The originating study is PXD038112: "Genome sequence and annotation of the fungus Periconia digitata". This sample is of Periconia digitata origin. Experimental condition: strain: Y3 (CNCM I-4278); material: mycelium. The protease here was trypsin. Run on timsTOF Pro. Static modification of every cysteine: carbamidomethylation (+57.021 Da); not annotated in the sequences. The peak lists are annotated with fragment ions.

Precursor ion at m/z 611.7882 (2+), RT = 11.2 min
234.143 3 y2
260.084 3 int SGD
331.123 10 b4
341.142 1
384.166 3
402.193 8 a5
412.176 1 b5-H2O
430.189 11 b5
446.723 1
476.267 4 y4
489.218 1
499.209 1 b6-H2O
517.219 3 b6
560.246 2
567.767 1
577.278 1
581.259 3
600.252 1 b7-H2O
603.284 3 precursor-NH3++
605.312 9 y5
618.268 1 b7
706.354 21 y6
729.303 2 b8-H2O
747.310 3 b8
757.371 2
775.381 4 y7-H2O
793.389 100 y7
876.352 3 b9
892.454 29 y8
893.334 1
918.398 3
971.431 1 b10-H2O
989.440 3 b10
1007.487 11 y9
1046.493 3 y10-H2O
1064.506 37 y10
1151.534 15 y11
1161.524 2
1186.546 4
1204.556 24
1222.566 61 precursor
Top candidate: ASGDVSTEEISK, 0.99
Formula: C49H83N13O23; Calculated mass: 1221.5725 Da; Precursor mass error: -8.7 ppm; Bond coverage: 10 of 11; From protein: Cytochrome b-c1 complex subunit 2, mitochondrial (PDIGIT_LOCUS4020, A0A9W4U9T1); Residues: 364-375; Organism: Periconia digitata; Observed mass: 1221.562 Da; Stretches of unproven order: S11-K12